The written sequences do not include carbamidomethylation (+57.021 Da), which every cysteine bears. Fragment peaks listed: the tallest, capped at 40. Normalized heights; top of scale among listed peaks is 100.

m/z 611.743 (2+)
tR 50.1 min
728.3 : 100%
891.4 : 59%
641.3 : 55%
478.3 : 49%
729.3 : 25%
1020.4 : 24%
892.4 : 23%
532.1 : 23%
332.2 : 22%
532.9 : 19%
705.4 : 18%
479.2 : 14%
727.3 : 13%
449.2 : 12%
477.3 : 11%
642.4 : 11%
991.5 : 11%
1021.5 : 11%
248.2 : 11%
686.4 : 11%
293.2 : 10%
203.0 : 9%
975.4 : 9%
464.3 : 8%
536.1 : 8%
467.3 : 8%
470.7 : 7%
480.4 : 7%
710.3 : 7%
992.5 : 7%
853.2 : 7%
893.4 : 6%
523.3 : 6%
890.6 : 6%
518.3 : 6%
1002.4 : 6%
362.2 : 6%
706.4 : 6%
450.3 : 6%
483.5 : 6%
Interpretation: SDEYSYN[Deamidated]DTK (prob. 0.95)
Cleavages seen: 6 of 9; Precursor neutral mass: 1221.471 Da; Order not shown by the fragments: S1-D2, N7-D8, T9-K10
What each peak is:
* 728.3 = y6
* 891.4 = y7
* 641.3 = y5
* 478.3 = y4
* 729.3 = y6 isotope
* 1020.4 = y8
* 892.4 = y7 isotope
* 332.2 = b3
* 479.2 = y4 isotope
* 727.3 = b6-H2O
* 477.3 = b4-H2O
* 642.4 = y5 isotope
* 1021.5 = y8 isotope
* 248.2 = y2
* 203.0 = b2
* 975.4 = b8
* 467.3 = a4
* 710.3 = y6-H2O
* 1002.4 = y8-H2O

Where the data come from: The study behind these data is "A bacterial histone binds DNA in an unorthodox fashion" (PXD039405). Sample conditions: organism: Bdellovibrio bacteriovorus; material: cells; extract: sucrose gradient top fraction (soluble cytosolic proteins); method: LTQ Orbitrap Velos, CID, 120 min stepped gradient. The digestion used trypsin. The technique used to fragment the peptides was CID. Expect fragment mass errors of up to 0.5 m/z.